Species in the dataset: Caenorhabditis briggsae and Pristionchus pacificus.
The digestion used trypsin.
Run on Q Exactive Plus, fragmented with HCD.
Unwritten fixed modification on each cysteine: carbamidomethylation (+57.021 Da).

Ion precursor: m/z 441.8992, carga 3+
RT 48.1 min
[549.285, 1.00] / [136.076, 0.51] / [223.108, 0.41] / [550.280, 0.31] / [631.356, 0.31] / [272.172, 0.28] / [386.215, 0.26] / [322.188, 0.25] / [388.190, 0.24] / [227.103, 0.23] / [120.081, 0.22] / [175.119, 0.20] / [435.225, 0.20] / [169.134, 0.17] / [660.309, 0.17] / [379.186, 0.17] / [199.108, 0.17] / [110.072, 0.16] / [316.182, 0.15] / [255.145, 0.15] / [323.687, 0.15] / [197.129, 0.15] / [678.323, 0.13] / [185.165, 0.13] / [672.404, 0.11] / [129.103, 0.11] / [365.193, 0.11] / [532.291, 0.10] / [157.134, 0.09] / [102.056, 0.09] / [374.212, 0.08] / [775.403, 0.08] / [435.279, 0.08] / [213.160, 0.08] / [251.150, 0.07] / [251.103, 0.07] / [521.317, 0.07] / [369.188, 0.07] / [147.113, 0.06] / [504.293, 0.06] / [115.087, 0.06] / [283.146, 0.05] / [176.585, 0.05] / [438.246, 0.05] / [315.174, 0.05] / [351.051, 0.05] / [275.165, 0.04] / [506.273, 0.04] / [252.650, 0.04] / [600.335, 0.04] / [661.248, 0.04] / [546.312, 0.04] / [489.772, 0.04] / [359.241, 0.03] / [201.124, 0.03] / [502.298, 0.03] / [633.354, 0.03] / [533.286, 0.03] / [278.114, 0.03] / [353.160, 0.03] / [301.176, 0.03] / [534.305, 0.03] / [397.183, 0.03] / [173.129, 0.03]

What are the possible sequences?
AIHLNPEYNPR - 0.99

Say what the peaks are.
Imm-E: 102.056
Imm-H: 110.072
Imm-Y: 136.076
a2: 157.134
y1: 175.119
internal PE-CO: 199.108
internal PE: 227.103
internal IH: 251.150
y2-NH3: 255.145
y2: 272.172
b5++: 275.165
internal YN: 278.114
b6-NH3++: 315.174
b3: 322.188
b6++: 323.687
internal HLN: 365.193
y3-NH3: 369.188
y6-H2O++: 379.186
y3: 386.215
y6++: 388.190
b5-NH3: 532.291
y4: 549.285
y5-H2O: 660.309
y5: 678.323
b7: 775.403

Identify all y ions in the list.
y1, y2, y3, y4, y5 and y6.

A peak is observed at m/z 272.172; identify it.
That peak, m/z 272.172, is y2: the last 2 residues (PR), charge 1+.

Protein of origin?
Trypsin (WBGene00094739, A0A2A6BUF6, Pristionchus pacificus), residues 99 to 109.

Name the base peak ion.
For m/z 549.285, the assignment is y4: the last 4 residues (YNPR), charge 1+.